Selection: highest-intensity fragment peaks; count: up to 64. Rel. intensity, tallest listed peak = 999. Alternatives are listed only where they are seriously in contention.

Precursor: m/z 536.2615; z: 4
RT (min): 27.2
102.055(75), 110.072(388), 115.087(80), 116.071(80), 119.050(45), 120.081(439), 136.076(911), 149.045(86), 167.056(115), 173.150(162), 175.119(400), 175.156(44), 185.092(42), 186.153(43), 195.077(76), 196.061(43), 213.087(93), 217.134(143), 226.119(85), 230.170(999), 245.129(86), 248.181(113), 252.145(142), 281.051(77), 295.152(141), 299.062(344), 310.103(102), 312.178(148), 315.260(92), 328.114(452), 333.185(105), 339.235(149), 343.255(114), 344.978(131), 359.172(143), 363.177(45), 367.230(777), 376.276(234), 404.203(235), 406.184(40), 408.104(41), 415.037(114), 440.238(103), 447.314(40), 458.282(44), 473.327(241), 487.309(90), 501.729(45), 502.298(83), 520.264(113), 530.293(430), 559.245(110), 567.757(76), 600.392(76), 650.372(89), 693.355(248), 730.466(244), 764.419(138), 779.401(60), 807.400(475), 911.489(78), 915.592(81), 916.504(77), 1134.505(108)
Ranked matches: {"(+229.16)-HYYNPDDPFNIPQHR": "very high"}
Modifications: a TMT 6/10/11-plex tag on the N-terminus
Precursor mass error: -5.3 ppm
Bond coverage: 11 of 14
Protein match: Piwi-like protein 1 (piwil1, Q8UVX0)
Position in protein: 229-243
Neutral mass: 2141.017 Da
Stretches of unproven order: P5-D7, I11-P12
Peak identities:
110.072	immonium H
120.081	immonium F
136.076	immonium Y
175.119	y1
185.092	PD-CO internal
213.087	PD internal
217.134	PF-CO internal
226.119	PQ internal
230.170	tag ion
245.129	PF internal
295.152	y2-NH3
312.178	y2
328.114	PDD internal
339.235	a1
359.172	PFN internal
363.177	y12(4+)
367.230	b1
404.203	b4(2+)
440.238	y3
501.729	b6-NH3(2+)
502.298	a2
520.264	y4-NH3
530.293	b2
559.245	b7-NH3(2+)
567.757	b7(2+)
650.372	y5
693.355	b3
764.419	y6
779.401	a4
807.400	b4
911.489	y7
1134.505	b7

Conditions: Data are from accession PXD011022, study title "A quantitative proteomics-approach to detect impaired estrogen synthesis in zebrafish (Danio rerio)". Source species: Danio rerio. Conditions of this sample: material: testis; time: 21 days exposure. Cleavage enzyme: trypsin. Instrument of acquisition: Q Exactive.